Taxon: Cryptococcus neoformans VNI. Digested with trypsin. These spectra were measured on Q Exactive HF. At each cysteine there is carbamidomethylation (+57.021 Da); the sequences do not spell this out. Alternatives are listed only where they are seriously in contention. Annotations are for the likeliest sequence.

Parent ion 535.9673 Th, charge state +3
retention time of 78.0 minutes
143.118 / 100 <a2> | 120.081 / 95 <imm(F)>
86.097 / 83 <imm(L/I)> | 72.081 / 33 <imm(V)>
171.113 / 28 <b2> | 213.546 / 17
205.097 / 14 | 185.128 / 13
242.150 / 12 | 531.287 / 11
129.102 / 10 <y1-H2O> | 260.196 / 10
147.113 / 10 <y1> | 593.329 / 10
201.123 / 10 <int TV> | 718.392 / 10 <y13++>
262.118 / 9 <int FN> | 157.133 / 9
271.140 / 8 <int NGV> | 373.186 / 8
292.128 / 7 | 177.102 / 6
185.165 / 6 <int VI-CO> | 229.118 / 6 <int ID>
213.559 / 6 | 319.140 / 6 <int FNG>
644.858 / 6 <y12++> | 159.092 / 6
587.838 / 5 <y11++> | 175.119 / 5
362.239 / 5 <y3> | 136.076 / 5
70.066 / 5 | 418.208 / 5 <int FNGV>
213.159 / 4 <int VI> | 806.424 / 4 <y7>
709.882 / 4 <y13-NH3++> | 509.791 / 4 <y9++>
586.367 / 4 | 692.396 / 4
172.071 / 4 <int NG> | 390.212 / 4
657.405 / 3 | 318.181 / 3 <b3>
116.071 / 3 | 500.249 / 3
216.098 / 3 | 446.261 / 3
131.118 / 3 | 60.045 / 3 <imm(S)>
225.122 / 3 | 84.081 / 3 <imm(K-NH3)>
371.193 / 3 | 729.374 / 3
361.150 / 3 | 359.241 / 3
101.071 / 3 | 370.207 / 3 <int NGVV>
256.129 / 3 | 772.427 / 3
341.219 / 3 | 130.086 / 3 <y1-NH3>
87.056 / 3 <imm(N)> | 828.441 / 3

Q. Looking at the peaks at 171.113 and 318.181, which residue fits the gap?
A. A difference of 147.068 is observed; it matches phenylalanine (F), residue mass 147.068.

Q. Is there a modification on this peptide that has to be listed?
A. No reportable modification.

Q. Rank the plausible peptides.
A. GLFNGVVIDETVSKK (almost certain, 99%)
Further peaks fit a co-eluting peptide: FGSSVFADIK, 2+, precursor 535.78. Ions: 205.097 [b2], 260.196 [y2], 292.128 [b3], 446.261 [y4], 593.329 [y5], 692.396 [y6]